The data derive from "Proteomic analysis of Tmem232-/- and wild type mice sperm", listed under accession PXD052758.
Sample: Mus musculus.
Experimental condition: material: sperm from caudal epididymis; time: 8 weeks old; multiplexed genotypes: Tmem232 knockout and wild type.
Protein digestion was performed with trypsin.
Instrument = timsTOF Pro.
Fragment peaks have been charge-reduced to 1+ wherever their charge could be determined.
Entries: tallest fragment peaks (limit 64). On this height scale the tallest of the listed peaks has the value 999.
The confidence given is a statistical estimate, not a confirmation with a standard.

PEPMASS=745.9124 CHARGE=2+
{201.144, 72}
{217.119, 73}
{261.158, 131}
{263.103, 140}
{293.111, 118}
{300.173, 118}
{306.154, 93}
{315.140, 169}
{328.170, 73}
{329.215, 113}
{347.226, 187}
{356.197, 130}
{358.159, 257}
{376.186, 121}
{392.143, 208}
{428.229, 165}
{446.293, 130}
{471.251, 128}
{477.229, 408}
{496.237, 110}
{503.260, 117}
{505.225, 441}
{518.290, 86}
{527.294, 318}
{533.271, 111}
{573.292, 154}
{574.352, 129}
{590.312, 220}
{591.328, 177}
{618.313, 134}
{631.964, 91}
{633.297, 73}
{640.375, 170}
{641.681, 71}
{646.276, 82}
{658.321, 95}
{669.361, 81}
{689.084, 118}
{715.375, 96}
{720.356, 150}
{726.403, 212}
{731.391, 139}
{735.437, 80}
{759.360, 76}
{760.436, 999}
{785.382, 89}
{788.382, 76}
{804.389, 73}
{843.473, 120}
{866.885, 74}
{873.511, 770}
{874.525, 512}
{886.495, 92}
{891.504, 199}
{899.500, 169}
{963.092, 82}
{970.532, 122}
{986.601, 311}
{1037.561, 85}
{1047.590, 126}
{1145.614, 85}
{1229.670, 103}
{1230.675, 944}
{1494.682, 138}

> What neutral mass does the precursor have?
1489.810 Da, where the mass equals 2 times (m/z − 1.00728).

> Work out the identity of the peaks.
y3 = 347.226, y4 = 446.293, y5 = 574.352, y6 = 760.436, y7 = 873.511, y8 = 986.601, y10 = 1230.675, b2 = 261.158, b3 = 376.186, b4 = 505.225, b5 = 618.313, b6 = 731.391, y2-NH3 = 217.119, y3-H2O = 329.215, a4 = 477.229, a5 = 590.312, internal FD = 263.103, internal DEI = 358.159, internal FDE = 392.143, internal LWQ = 428.229, internal LWQV = 527.294

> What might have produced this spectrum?
IFDEILWQVLSK 99%

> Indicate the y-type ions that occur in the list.
y3, y4, y5, y6, y7, y8 and y10.

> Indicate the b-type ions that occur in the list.
b2, b3, b4, b5 and b6.